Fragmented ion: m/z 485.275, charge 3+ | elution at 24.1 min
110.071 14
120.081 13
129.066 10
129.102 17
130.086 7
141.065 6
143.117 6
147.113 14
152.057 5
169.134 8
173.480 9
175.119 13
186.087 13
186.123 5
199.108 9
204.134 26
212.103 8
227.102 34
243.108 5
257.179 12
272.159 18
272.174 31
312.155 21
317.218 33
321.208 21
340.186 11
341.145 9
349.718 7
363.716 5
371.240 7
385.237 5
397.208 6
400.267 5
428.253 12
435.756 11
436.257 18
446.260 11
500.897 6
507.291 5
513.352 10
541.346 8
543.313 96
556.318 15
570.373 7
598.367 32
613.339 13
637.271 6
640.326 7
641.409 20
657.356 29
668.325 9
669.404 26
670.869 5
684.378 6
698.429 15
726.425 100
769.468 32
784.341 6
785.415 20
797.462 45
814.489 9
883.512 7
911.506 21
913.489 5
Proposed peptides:
  LTRGLGAGANPEIGK (99%)
Elemental formula: C62H108N20O20; Explained intensity: 72%; Observed mass: 1452.803 Da
Peaks accounted for: int GA 129.066; y1-H2O+ 129.102; y1-NH3+ 130.086; y1+ 147.113; int AN 186.087; b3++ 186.123; int PE-CO 199.108; y2+ 204.134; int NP 212.103; int PE 227.102; int GAN 243.108; y5++ 272.159; y3+ 317.218; int PEI 340.186; int NPE 341.145; b8++ 363.716; b3+ 371.240; int PEIG 397.208; y4-H2O+ 428.253; y4+ 446.260; a5+ 513.352; b5+ 541.346; y5+ 543.313; a6+ 570.373; b6+ 598.367; y6-NH3+ 640.326; a7+ 641.409; y6+ 657.356; b7+ 669.404; y14++ 670.869; a8+ 698.429; b8+ 726.425; a9+ 769.468; y8+ 785.415; b9+ 797.462; a10+ 883.512; b10+ 911.506

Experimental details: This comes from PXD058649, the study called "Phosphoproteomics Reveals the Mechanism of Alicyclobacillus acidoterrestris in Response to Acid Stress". In terms of species, the sample is from Alicyclobacillus acidoterrestris. The digest was prepared with trypsin. Acquired on Q Exactive HF with HCD.